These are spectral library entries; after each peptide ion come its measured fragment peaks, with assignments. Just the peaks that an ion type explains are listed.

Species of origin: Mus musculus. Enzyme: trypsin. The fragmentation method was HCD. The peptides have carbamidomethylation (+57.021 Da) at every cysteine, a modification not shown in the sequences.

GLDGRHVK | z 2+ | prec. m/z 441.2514
101.11 3 imm. K
110.07 16 imm. H
112.09 2 imm. R-17
129.10 56 y1-18
130.09 39 y1-17
143.12 100 a2
147.11 46 y1
171.11 18 b2
209.14 3 internal HV-28
214.13 5 internal GR
229.12 2 internal LD
237.13 5 internal HV
246.18 8 y2
258.15 2 a3
286.14 1 b3
290.17 1 y5-17^2+
298.69 14 y5^2+
318.66 10 b6^2+
329.16 8 internal DGR
347.19 1 y6-18^2+
347.69 1 y6-17^2+
351.19 6 internal GRH
356.20 4 y6^2+
383.24 5 y3
412.74 5 y7^2+
432.25 3 parent-18^2+
450.26 4 internal GRHV
466.22 6 internal DGRH
471.27 1 a5
499.26 18 b5
579.34 4 y5-17
596.36 18 y5
608.33 10 a6
618.31 1 b6-18
619.29 2 b6-17
636.32 25 b6
693.38 9 y6-18
694.36 10 y6-17
707.40 14 a7
711.39 47 y6
735.39 7 b7
Certainty: near certain

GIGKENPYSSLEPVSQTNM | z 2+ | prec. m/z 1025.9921
101.07 9 imm. Q
104.05 11 imm. M
136.08 23 imm. Y
143.12 52 a2
150.06 10 y1
171.11 8 b2
247.08 40 y2-17
264.10 60 y2
266.15 27 internal PVS-18
284.16 43 internal PVS
297.16 9 internal GKE-18
299.14 42 internal SQT-18
315.17 10 internal GKE
317.15 30 internal SQT
330.15 9 internal PYS-18
347.14 9 y3-18
348.12 25 y3-17
348.15 10 internal PYS
365.15 56 y3
412.22 41 internal PVSQ
467.26 12 b5-18
475.20 26 y4-18
485.27 27 b5
513.27 12 internal PVSQT
548.28 8 internal PYSSL
562.23 25 y5-18
563.21 9 y5-17
582.29 9 b6-17
599.32 83 b6
627.31 9 internal PVSQTN
677.31 28 internal PYSSLE
758.35 8 y7-18
776.36 100 y7
859.43 31 b8
1033.50 15 b10
1105.52 13 y10
1146.58 12 b11
1257.62 10 b12-18
1275.63 68 b12
Certainty: near certain

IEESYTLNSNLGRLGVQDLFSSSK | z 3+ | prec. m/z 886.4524
120.08 11 imm. F
129.10 27 y1-18
130.09 9 y1-17
136.08 39 imm. Y
147.11 26 y1
214.13 7 internal GR
215.14 87 a2
216.13 6 y2-18
229.12 6 internal DL
234.14 25 y2
243.13 100 b2
259.09 9 internal EE
321.18 25 y3
328.11 7 internal EES-18
346.12 8 internal EES
408.21 35 y4
555.28 28 y5
668.36 27 y6
783.39 8 y7
854.45 22 y16^2+
911.47 27 y17^2+
968.02 9 y18^2+
1018.54 25 y19^2+
1143.59 8 y21^2+
1208.10 10 y22^2+
Certainty: near certain